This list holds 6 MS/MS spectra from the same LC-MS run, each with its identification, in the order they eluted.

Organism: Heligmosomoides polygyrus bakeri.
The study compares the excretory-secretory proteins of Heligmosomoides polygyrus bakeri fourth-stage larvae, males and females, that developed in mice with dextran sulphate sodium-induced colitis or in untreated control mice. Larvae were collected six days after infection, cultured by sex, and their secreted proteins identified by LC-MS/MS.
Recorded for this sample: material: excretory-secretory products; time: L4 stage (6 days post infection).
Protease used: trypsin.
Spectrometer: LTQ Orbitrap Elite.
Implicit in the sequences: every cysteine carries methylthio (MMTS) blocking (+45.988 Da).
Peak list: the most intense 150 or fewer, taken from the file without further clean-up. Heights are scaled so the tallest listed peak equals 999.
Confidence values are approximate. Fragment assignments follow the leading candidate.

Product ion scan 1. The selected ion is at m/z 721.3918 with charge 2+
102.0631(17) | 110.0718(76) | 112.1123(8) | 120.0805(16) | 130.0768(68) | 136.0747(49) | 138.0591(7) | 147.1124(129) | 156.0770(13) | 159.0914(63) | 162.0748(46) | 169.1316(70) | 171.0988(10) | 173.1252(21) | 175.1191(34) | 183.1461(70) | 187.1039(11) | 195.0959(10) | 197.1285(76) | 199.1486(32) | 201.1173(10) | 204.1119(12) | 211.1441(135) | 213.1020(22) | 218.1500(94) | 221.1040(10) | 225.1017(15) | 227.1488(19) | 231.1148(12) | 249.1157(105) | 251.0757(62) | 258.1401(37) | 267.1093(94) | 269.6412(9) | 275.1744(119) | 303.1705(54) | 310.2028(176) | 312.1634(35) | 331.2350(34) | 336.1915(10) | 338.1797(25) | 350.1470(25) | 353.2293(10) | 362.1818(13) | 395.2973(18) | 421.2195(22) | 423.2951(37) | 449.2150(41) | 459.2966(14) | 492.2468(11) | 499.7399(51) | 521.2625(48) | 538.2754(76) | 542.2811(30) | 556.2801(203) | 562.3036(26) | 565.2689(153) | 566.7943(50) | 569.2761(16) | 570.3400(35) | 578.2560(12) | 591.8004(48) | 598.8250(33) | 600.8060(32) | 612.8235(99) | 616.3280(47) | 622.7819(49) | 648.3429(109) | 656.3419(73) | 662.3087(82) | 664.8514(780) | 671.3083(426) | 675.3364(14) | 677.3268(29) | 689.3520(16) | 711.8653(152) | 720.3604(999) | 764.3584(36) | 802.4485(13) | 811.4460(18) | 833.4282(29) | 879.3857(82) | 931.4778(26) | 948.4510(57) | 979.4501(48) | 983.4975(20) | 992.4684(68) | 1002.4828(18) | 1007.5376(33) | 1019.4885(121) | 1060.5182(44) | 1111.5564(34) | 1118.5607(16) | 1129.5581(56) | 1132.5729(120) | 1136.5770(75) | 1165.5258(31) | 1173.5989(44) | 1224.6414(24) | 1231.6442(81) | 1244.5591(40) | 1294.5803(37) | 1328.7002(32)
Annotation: 664.8514: y12++, 556.2801: b10++, 211.1441: b2, 147.1124: y1, 1019.4885: y9, 1132.5729: y10, 648.3429: b12++, 612.8235: b11++, 218.1500: y2, 1231.6442: y11, 197.1285: PV internal, 110.0718: imm(H), 656.3419: y12-NH3++, 183.1461: a2, 948.4510: y8, 566.7943: y10++, 616.3280: y11++, 423.2951: b4, 1111.5564: b10, 331.2350: y3, 1328.7002: y12, 1224.6414: b11, 983.4975: b9, 811.4460: y7, 459.2966: y4, 492.2468: b9++
Hits:
#1 IPVLADTNHQIAK with a sodium ion in place of a proton (+21.982 Da); the site is not settled	90%

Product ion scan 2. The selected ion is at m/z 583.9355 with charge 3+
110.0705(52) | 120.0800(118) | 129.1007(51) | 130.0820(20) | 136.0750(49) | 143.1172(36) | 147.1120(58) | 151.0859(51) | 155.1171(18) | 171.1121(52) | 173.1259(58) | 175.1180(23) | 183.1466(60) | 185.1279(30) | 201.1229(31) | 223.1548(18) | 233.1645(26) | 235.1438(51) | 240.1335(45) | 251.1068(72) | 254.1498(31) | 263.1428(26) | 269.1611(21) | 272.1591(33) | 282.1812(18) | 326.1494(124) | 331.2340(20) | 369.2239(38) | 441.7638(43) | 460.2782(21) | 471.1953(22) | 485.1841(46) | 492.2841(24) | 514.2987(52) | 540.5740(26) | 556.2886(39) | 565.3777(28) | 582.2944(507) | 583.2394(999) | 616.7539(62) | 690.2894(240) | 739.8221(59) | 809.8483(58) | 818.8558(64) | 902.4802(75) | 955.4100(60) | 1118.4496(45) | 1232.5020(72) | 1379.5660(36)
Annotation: 690.2894: y11++, 120.0800: imm(F), 1232.5020: y10, 818.8558: y14++, 616.7539: y10++, 739.8221: y12++, 147.1120: y1, 809.8483: y14-H2O++, 110.0705: imm(H), 171.1121: b2, 129.1007: y1-H2O, 1118.4496: y9, 1379.5660: y11, 143.1172: a2, 272.1591: b3, 201.1229: y2-NH3, 254.1498: b3-H2O, 460.2782: y4, 331.2340: y3
Hits:
#1 LGTVFNDECQHQ[Deamidated]LAK	85%
#2 LGTVFNDECQ[Deamidated]HQLAK	10%
Same sequence; the site is what is uncertain.
Modifications: deamidation on Q12 | Mass error: -0.9 ppm | Cleavages seen: 9 of 14

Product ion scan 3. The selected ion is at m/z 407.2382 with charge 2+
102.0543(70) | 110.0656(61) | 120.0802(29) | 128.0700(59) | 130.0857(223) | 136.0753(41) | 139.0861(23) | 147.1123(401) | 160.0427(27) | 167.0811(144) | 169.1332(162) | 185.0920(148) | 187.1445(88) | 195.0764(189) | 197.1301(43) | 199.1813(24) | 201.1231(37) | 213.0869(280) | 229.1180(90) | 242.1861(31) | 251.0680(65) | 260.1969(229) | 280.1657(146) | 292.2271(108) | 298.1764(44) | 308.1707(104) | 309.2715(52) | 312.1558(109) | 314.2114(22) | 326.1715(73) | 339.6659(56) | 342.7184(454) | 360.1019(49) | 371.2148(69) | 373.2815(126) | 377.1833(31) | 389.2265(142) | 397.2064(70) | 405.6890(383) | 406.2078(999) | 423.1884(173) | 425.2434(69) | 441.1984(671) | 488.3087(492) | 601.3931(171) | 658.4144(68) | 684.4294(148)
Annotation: 441.1984: b4, 488.3087: y4, 147.1123: y1, 213.0869: b2, 260.1969: y2, 130.0857: y1-NH3, 195.0764: b2-H2O, 423.1884: b4-H2O, 601.3931: y5, 185.0920: a2, 373.2815: y3, 229.1180: LD internal, 326.1715: b3, 102.0543: imm(E), 658.4144: y6, 128.0700: a1, 298.1764: a3, 201.1231: LD-CO internal, 242.1861: y2-H2O
Hits:
#1 [Delta:H(2)C(2)]-EGLDLLK	85%
#2 other	15%
Modifications: an acetaldehyde adduct on the N-terminus | Mass error: -3.1 ppm | Cleavages seen: 6 of 6

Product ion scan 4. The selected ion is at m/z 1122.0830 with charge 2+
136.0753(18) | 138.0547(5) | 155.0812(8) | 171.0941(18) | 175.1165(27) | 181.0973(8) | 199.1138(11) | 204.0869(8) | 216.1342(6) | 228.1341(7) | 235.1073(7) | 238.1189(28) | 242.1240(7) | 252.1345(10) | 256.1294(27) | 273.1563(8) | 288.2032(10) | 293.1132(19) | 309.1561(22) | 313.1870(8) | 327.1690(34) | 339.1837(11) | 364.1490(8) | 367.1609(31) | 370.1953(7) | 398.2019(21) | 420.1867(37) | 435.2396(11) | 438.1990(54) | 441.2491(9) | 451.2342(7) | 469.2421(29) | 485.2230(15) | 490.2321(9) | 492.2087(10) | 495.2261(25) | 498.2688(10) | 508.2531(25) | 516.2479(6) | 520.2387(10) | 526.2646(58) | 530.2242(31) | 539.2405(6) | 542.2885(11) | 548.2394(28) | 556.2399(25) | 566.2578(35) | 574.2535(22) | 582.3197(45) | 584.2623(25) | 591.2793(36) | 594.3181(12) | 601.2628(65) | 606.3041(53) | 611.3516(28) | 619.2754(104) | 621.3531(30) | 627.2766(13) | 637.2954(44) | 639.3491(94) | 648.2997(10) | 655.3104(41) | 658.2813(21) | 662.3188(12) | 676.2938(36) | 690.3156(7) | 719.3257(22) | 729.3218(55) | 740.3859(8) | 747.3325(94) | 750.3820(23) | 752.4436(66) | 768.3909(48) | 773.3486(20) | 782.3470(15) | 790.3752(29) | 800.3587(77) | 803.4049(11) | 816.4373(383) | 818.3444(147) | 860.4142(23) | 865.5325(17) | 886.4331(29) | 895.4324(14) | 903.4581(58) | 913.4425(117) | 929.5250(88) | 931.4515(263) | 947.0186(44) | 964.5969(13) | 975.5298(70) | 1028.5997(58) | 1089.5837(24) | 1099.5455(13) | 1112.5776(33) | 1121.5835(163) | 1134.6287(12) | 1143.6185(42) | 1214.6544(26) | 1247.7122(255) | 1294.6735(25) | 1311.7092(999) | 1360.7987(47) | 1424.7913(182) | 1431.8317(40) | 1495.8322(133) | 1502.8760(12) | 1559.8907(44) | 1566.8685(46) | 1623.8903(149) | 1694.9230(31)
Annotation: 1311.7092: y12, 816.4373: y7, 931.4515: b10, 1247.7122: y12-CH4SO, 1424.7913: y13, 1121.5835: precursor++, 1623.8903: y16, 1495.8322: y14, 913.4425: b10-H2O, 619.2754: b6, 747.3325: b8, 929.5250: y8, 800.3587: b9-H2O, 975.5298: y20++, 752.4436: y7-CH4SO, 601.2628: b6-H2O, 903.4581: a10, 1028.5997: y9, 729.3218: b8-H2O, 606.3041: y5, 1360.7987: y13-CH4SO, 1566.8685: y15, 1559.8907: y16-CH4SO, 947.0186: y19++, 1143.6185: y10, 1431.8317: y14-CH4SO, 676.2938: b7, 591.2793: a6, 327.1690: GPTA internal, 1112.5776: precursor-H2O++, 1694.9230: y17, 530.2242: b5-H2O, 469.2421: PTAGAA internal, 238.1189: GPT-H2O internal, 548.2394: b5, 175.1165: y1, 256.1294: GPT internal, 1214.6544: y11, 1294.6735: y12-NH3, 1089.5837: precursor-CH4SO++, 658.2813: b7-H2O, 398.2019: PTAGA internal, 293.1132: b2, 136.0753: imm(Y), 964.5969: y9-CH4SO, 1099.5455: b12, 1502.8760: y15-CH4SO, 435.2396: y3, 648.2997: a7, 520.2387: a5, 288.2032: y2, 313.1870: GAAL internal, 155.0812: GP internal
Hits:
#1 YEGPTAGAALPADVLPLGNM[Oxidation]IR as its M+1 isotope	99%
Modifications: oxidation on M20 | Cleavages seen: 17 of 21

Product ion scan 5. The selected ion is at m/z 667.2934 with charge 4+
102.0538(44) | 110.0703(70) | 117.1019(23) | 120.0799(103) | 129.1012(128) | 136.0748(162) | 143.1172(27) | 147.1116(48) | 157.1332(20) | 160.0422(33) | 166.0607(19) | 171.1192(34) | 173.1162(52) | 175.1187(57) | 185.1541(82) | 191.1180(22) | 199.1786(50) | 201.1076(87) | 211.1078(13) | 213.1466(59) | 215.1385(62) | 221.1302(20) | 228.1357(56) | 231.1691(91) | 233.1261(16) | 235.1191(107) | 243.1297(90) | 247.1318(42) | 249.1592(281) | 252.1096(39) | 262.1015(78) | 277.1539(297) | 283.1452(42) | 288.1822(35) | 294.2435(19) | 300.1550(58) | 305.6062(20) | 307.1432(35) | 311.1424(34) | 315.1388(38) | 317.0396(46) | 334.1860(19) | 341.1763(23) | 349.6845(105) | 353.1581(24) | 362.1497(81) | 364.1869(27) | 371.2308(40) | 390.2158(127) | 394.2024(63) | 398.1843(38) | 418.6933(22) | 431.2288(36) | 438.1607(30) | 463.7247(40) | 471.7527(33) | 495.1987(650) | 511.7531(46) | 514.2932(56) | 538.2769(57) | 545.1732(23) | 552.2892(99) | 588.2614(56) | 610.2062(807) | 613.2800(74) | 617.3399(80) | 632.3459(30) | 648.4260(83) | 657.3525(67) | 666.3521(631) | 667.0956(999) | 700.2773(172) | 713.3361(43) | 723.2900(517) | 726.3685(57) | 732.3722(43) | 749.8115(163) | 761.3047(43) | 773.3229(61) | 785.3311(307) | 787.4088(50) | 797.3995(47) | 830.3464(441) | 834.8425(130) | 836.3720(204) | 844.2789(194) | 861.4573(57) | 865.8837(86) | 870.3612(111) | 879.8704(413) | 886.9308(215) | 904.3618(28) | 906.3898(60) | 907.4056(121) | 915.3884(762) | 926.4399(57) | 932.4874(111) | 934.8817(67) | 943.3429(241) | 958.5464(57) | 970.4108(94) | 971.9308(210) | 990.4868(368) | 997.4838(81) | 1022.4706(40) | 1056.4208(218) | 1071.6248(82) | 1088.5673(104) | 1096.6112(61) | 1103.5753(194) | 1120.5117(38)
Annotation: 610.2062: y5, 915.3884: b16++, 495.1987: b4-NH3, 723.2900: y6, 830.3464: b14++, 879.8704: b15++, 971.9308: b17++, 836.3720: y7, 136.0748: imm(Y), 834.8425: y14++, 907.4056: y8, 870.3612: y15++, 235.1191: PH internal, 120.0799: imm(F), 970.4108: y17++, 997.4838: b9, 362.1497: y6++, 613.2800: b5, 110.0703: imm(H), 934.8817: y16++, 215.1385: TI internal, 773.3229: b13++, 906.3898: b16-H2O++, 726.3685: b6, 926.4399: b8, 175.1187: y1, 797.3995: b7, 102.0538: imm(E), 761.3047: y13++, 463.7247: b8++, 252.1096: HN internal, 1120.5117: y10, 398.1843: b3, 307.1432: b5++, 438.1607: y3, 353.1581: HNT internal, 418.6933: y7++, 305.6062: y5++, 233.1261: a2
Hits:
#1 YPHNTIAEAFCDHNVAIIDGNCR as its M+1 isotope	99%
Modifications: only the fixed ones | Cleavages seen: 15 of 22

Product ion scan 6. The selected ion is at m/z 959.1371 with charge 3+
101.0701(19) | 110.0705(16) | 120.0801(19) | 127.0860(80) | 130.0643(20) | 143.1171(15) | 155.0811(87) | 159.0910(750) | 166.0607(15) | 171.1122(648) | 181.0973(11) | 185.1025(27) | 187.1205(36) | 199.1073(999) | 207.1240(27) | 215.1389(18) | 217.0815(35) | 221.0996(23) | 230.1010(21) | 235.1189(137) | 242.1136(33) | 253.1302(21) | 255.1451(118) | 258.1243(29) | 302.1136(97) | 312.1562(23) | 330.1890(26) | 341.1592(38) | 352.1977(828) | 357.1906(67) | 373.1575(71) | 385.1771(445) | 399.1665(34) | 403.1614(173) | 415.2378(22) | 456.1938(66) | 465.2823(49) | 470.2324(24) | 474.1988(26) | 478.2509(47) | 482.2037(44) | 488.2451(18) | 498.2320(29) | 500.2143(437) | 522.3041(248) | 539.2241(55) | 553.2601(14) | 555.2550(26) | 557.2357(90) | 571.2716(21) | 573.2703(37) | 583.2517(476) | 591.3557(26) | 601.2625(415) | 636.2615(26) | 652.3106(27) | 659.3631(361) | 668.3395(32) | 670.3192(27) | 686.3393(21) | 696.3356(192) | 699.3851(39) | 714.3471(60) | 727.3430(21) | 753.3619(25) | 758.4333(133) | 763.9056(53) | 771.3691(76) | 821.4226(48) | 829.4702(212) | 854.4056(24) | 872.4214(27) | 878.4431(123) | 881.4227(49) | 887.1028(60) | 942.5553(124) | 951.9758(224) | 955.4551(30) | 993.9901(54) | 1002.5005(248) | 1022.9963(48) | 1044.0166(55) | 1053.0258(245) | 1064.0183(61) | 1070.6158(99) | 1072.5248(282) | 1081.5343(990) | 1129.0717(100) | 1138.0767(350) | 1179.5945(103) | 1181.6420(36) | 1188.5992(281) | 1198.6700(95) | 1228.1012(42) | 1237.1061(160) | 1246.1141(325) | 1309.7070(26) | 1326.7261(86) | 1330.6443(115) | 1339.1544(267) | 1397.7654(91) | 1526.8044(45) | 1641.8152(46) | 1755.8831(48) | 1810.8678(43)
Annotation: 199.1073: b2, 1081.5343: y20++, 352.1977: y3, 159.0910: imm(W), 171.1122: a2, 583.2517: b5-H2O, 500.2143: b4, 601.2625: b5, 659.3631: y6, 1138.0767: y21++, 1246.1141: y23++, 1072.5248: y20-H2O++, 1188.5992: y22++, 1339.1544: y24++, 1002.5005: y18++, 522.3041: y5, 1053.0258: y19++, 951.9758: y17++, 829.4702: y8, 696.3356: b6-H2O, 403.1614: WDT internal, 1237.1061: y23-H2O++, 235.1189: PH internal, 758.4333: y7, 942.5553: y9, 878.4431: y16++, 255.1451: y2, 1330.6443: y24-NH3++, 1179.5945: y22-H2O++, 1129.0717: y21-H2O++, 1070.6158: y10, 302.1136: WD internal, 1198.6700: y11, 1397.7654: y13, 1326.7261: y12, 771.3691: b7, 357.1906: a3, 714.3471: b6, 1044.0166: y19-H2O++, 993.9901: y18-NH3++, 763.9056: y14++, 465.2823: y4, 821.4226: y15++, 1755.8831: y16, 1526.8044: y14, 482.2037: b4-H2O, 699.3851: y13++, 573.2703: a5, 1181.6420: y11-NH3, 217.0815: DT internal, 955.4551: b9-H2O, 258.1243: AW internal, 872.4214: b8, 207.1240: PH-CO internal, 1309.7070: y12-NH3, 474.1988: AWDT internal, 330.1890: y6++, 753.3619: b7-H2O, 854.4056: b8-H2O, 415.2378: y8++, 120.0801: imm(F), 101.0701: imm(Q), 215.1389: TL internal, 110.0705: imm(H), 181.0973: b2-H2O
Hits:
#1 [Delta:H(2)C(2)]-TAWDTLGTTFNDEAQQQLAVHGLPHV	85%
#2 other	15%
Modifications: an acetaldehyde adduct on the N-terminus | Mass error: -1.5 ppm | Cleavages seen: 23 of 25